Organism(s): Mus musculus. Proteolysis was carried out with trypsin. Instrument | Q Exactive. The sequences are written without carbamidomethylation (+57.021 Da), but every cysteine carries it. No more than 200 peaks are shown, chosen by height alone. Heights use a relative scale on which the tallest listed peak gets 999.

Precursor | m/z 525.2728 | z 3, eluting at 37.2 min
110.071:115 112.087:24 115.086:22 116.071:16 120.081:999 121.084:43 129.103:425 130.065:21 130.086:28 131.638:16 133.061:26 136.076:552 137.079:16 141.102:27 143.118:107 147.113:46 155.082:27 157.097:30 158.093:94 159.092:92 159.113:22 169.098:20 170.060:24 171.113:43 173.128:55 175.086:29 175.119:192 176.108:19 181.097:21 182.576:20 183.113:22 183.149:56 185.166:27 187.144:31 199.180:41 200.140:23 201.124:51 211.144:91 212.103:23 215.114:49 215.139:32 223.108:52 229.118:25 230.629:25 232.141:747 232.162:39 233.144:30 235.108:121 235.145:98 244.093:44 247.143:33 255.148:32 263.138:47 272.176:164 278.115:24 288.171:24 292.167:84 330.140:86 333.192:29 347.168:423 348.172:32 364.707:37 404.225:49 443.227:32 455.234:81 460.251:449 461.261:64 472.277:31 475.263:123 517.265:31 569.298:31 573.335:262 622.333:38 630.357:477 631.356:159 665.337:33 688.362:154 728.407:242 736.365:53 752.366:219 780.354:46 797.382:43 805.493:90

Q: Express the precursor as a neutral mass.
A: 1572.797 Da. Working: subtract the proton mass 1.00728 from the m/z, then multiply by 3.

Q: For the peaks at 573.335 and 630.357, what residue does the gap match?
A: Here the gap is 57.022, a match for glycine (G) with its residue mass of 57.021.

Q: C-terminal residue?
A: R (arginine).

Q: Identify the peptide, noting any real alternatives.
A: YKYVENFGLIDGR
Confidence in the match: 99%
Also possible: none

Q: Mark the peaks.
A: immonium R-NH3 = 112.087 | immonium F = 120.081 | immonium F 13C = 121.084 | immonium Y = 136.076 | immonium Y 13C = 137.079 | int. GL-CO = 143.118 | y1-NH3 = 158.093 | int. GL = 171.113 | y1 = 175.119 | int. VE-CO = 201.124 | y2-NH3 = 215.114 | int. VE = 229.118 | y4^2+ = 230.629 | y2 = 232.141 | y2 13C = 233.144 | int. YV-CO = 235.145 | int. EN = 244.093 | int. YV = 263.138 | b2 = 292.167 | y3-NH3 = 330.140 | y3 = 347.168 | y3 13C = 348.172 | y4-NH3 = 443.227 | b3 = 455.234 | y4 = 460.251 | y5 = 573.335 | y6 = 630.357 | y6 13C = 631.356 | b6-NH3 = 780.354 | b6 = 797.382

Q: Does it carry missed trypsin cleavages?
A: 1 missed, following K2.

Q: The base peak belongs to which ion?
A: The ion immonium F accounts for m/z 120.081: the immonium ion of phenylalanine.